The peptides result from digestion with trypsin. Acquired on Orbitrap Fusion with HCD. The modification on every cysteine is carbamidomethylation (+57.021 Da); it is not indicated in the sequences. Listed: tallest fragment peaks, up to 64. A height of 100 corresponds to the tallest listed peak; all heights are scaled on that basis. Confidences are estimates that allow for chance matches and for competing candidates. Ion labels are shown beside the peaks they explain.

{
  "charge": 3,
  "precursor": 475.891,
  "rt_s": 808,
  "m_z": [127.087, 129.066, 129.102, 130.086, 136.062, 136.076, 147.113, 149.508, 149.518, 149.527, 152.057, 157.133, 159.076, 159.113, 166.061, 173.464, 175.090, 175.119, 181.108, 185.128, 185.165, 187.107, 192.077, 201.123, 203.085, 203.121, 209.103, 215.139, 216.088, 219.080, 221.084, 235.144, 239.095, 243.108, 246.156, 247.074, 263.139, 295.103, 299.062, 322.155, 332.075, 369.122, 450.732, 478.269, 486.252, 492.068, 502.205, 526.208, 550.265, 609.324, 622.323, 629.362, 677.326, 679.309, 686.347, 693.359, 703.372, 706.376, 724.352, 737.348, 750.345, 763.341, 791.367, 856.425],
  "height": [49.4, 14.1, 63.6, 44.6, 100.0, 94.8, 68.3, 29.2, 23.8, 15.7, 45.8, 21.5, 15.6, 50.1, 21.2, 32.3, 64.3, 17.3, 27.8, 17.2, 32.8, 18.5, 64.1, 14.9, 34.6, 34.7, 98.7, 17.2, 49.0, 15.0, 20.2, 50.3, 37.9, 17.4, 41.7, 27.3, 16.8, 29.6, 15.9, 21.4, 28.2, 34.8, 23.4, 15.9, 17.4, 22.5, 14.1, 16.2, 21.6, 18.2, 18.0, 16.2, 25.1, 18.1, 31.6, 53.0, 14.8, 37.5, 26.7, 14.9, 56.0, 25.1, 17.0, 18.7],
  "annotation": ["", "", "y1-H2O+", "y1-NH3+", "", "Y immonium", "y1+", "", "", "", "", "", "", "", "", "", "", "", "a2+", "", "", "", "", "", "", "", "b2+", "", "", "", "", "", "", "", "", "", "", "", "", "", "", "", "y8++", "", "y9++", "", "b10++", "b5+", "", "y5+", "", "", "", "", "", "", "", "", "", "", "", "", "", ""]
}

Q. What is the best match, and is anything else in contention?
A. AHMDAPGHADYIK, probability 0.99

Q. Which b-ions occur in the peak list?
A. b2, b5 and b10.

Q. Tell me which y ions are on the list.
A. y1, y5, y8 and y9.

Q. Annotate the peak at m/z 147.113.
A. m/z 147.113 is y1+: the last residue (K), charge 1+.